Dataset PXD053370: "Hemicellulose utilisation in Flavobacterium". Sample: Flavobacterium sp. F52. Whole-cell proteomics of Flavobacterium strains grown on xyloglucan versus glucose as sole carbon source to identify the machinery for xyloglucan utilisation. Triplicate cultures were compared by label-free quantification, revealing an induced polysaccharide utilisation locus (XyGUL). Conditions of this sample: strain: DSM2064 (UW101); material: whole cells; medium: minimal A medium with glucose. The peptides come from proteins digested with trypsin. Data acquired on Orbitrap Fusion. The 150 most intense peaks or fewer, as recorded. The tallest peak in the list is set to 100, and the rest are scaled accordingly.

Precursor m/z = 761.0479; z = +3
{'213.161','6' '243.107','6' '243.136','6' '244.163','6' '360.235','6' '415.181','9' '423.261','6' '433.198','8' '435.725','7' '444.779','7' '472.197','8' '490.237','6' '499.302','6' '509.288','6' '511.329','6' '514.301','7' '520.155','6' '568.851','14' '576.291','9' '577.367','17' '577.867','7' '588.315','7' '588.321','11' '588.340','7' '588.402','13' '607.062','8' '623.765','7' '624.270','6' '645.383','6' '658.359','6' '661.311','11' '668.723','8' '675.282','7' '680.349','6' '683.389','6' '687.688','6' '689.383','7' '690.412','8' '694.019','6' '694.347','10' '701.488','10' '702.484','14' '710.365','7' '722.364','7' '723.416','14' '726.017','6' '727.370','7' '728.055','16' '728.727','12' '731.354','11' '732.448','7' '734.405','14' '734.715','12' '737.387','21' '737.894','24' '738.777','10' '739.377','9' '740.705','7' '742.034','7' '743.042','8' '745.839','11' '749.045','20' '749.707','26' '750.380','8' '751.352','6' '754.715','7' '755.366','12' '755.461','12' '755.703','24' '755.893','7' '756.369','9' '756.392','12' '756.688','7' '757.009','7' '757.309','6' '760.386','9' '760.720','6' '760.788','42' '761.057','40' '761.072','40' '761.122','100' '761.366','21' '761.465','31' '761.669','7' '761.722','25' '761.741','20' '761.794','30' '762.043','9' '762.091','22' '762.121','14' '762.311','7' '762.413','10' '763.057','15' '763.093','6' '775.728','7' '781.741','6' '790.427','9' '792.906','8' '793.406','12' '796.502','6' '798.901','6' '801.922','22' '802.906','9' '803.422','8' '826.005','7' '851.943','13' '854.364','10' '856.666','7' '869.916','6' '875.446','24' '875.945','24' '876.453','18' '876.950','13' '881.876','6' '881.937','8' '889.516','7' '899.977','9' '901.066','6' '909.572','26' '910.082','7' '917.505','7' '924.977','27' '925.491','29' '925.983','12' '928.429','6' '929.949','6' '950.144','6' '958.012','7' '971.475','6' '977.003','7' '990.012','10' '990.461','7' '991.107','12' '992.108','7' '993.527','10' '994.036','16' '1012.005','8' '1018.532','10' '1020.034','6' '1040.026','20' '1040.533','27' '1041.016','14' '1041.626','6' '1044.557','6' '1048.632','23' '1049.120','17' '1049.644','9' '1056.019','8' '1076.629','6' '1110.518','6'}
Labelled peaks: 645.383 y6; 658.359 y12^2; 737.387 y14^2; 801.922 y15^2; 875.446 y16^2; 924.977 y17^2; 1040.026 y19^2; 727.370 y20^3; 433.198 b4; 792.906 y15-18^2; 793.406 y15-17^2; 415.181 b4-18; 661.311 b6-18; 755.366 parent-17^3; 737.894 y14^2+i; 755.703 parent-17^3+i; 875.945 y16^2+i; 876.453 y16^2+2i; 876.950 y16^2+3i; 1040.533 y19^2+i
Peptide call: TTTEVFEGTEEEVLAKVEAAK (0.90)
PTMs: none
Error: -6.8 ppm
Share of listed intensity explained: 18%
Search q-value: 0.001
Protein: Putative K(+)-stimulated pyrophosphate-energized sodium pump (hppA, A0ABY0L6L5)
Protein positions: 819-839
Order not shown by the fragments: T3-E4, G8-T9, E10-A15, K16-K21